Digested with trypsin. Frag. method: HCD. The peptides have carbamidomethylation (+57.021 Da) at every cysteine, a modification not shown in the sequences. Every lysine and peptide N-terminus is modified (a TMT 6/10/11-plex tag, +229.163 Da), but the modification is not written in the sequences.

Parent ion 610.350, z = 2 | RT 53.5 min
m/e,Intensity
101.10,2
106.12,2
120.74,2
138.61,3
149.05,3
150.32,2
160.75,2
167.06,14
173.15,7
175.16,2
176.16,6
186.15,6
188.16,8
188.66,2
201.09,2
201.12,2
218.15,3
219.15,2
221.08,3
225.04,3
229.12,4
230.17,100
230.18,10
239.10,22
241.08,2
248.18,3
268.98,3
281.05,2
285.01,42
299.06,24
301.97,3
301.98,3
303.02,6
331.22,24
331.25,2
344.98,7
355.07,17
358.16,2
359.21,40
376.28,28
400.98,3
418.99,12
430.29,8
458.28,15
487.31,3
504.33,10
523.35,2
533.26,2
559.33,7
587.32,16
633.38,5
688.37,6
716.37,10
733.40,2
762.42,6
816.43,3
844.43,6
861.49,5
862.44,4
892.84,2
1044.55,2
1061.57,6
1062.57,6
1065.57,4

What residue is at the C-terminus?
Lysine, written K.

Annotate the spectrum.
  376.28 y1 +K
  633.38 y4 +DAA
  762.42 y5 +E
  861.49 y6 +V
  359.21 b1 +E
  458.28 b2 +V
  587.32 b3 +E
  844.43 b6 +DAA
  331.22 a1
  430.29 a2
  559.33 a3
  816.43 a6
  230.17 whole tag

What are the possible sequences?
EVEDAAK - 0.90

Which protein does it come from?
Uncharacterized protein, isoform A (Dmel\CG10226, Q9VRW2), residues 521 to 527; it is shared, with other genes numbering 1.

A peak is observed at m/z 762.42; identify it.
For m/z 762.42, the assignment is y5: the last 5 residues (EDAAK), charge 1+.

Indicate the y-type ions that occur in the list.
y1, y4, y5 and y6.

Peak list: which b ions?
b1, b2, b3 and b6.